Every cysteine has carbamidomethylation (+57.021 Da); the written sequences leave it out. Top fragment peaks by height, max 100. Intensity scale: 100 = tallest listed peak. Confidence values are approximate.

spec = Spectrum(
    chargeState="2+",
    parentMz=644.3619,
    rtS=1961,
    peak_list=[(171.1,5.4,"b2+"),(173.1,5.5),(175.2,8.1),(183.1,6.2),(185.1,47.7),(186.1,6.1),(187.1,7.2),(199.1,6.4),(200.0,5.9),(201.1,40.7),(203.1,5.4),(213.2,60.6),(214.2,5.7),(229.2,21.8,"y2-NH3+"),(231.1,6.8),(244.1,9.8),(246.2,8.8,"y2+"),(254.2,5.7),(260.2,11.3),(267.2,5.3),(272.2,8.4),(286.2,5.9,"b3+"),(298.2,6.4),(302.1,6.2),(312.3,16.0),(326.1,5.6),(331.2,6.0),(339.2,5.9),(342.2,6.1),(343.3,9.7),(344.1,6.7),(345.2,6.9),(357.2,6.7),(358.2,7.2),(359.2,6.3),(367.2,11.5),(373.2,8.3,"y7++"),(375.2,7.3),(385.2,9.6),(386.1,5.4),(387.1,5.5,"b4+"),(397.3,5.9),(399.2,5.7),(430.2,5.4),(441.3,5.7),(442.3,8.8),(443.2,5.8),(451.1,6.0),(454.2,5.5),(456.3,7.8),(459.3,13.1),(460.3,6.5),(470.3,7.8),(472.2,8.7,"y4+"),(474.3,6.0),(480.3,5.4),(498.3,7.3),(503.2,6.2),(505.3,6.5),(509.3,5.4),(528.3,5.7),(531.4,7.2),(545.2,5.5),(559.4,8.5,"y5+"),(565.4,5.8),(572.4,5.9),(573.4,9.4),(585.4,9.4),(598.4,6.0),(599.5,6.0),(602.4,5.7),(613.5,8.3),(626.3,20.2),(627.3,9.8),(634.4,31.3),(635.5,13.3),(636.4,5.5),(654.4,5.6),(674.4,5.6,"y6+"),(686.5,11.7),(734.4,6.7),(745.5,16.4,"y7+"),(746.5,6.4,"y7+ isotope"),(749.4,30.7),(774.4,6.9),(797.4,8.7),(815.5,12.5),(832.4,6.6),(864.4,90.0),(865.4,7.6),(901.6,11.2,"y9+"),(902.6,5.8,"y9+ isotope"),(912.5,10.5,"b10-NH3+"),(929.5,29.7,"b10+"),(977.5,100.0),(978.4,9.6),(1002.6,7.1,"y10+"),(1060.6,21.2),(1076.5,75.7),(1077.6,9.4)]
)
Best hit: GIDTGVAN[Deamidated]SILVK
Estimated probability: 0.85
Modified residues: deamidation on N8
Molecular formula: C56H98N14O20
Calculated mass: 1286.7082 Da
Error: +0.8 ppm
Backbone bonds with an ion: 9 of 12
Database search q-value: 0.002
Neutral mass: 1286.709 Da

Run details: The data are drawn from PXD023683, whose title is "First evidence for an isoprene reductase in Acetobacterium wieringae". Sample conditions: organism: enrichment culture (Acetobacterium wieringae and Comamonas sp.); material: cells; medium: H2/bicarbonate minimal medium; treatment: isoprene; time: 10 days. Enzyme used for proteolysis: trypsin. Which instrument and fragmentation? Orbitrap Fusion Lumos and HCD. Expect fragment mass errors of up to 0.5 m/z.